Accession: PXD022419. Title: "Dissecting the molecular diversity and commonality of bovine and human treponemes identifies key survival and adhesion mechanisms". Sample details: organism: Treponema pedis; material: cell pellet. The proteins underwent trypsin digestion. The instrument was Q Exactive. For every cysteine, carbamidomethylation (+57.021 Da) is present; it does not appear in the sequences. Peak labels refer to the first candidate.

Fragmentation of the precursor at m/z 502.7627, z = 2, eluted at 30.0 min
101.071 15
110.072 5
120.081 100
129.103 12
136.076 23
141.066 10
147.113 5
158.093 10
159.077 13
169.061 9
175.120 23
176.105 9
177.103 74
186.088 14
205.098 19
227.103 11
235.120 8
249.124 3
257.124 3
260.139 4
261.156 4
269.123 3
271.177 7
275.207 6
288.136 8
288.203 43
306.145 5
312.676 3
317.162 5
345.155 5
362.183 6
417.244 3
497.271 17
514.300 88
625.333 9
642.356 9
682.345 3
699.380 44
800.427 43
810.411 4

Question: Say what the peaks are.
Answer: y1 (175.120) | y2 (288.203) | y3 (417.244) | y4 (514.300) | y5 (642.356) | y6 (699.380) | y7 (800.427) | b2 (205.098) | b3 (306.145) | y1-NH3 (158.093) | y2-NH3 (271.177) | y4-NH3 (497.271) | y5-NH3 (625.333) | y5-H2O++ (312.676) | b3-H2O (288.136) | b4-H2O (345.155) | a2 (177.103) | internal TG-H2O (141.066) | internal TG (159.077) | internal GQ (186.088) | internal PE (227.103) | internal FT (249.124) | imm(Q) (101.071) | imm(F) (120.081)

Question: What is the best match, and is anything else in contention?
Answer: GFTGQPEIR - confident

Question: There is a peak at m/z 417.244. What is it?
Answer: That's y3 at m/z 417.244, in other words the last 3 residues (EIR), charge 1+.

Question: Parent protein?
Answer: L-seryl-tRNA(Sec) selenium transferase (selA, S6A1R4, Treponema pedis), residues 233 to 241.